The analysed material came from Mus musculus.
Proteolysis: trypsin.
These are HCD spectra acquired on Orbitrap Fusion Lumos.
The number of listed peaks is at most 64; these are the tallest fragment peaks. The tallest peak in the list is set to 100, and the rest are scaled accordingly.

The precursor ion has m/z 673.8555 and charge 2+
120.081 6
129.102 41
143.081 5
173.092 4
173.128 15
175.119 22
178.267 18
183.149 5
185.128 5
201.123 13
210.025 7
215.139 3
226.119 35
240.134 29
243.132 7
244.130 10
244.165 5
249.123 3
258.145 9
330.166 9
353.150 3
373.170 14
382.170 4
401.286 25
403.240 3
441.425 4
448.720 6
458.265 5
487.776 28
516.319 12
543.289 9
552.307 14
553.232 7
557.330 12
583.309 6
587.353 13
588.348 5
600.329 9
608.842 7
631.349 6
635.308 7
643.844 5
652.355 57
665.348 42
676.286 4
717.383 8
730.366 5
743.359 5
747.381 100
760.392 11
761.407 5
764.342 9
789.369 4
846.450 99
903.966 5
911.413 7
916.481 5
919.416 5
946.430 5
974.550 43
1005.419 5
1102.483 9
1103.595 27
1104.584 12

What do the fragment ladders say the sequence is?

The uncharged mass of the precursor at m/z 673.8555 (2+) is 1345.696 Da.

y ions, from the C-terminus, starting at water plus a proton (19.018):
y1 175.119: +156.101 = R
y3 401.286: +226.167 = a gap consistent with L/I + L/I
y4 516.319: +115.033 = D
y5 587.353: +71.034 = A
y6 747.381: +160.028 = C(+57.02)
y7 846.450: +99.069 = V
y8 974.550: +128.100 = K
y9 1103.595: +129.045 = E
Remaining mass between the last y ion and MH+: 243.11 = a gap that could be D + K, or G + W

For the b series, read from the N-terminus and start from a proton (1.007):
b2 244.130: +243.123 = a gap that could be D + K, or R + S
b3 373.170: +129.040 = E
b5 600.329: +227.159 = a gap that could be K + V
b 946.430: +346.101 = a gap that could be C(+57.02) + W
(MH+ - H2O) less the final b ion: 382.26 = unidentified residues

Together the steps give [gap 243.123]EKVC(cam)AD[gap 226.167]R, with each open stretch written as its mass.

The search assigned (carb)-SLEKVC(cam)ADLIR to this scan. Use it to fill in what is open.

(carb)-SL weighs 243.122, for the gap of 243.123.
LI weighs 226.168, for the gap of 226.167.
The peptide's calculated mass is 1345.702 Da.

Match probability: 0.90
Fragment matches: y1 at 175.119 | y3 at 401.286 | y4 at 516.319 | y5 at 587.353 | y6 at 747.381 | y7 at 846.450 | y8 at 974.550 | y8²⁺ at 487.776 | y9 at 1103.595 | y9²⁺ at 552.307 | y10²⁺ at 608.842 | b2 at 244.130 | b3 at 373.170 | b5 at 600.329 | b8 at 946.430 | y6-NH3 at 730.366 | y9-H2O²⁺ at 543.289 | b2-H2O at 226.119 | b5-NH3 at 583.309 | precursor-NH3²⁺ at 665.348 | internal LE-CO at 215.139 | internal EK-H2O at 240.134 | internal LE at 243.132 | internal EK at 258.145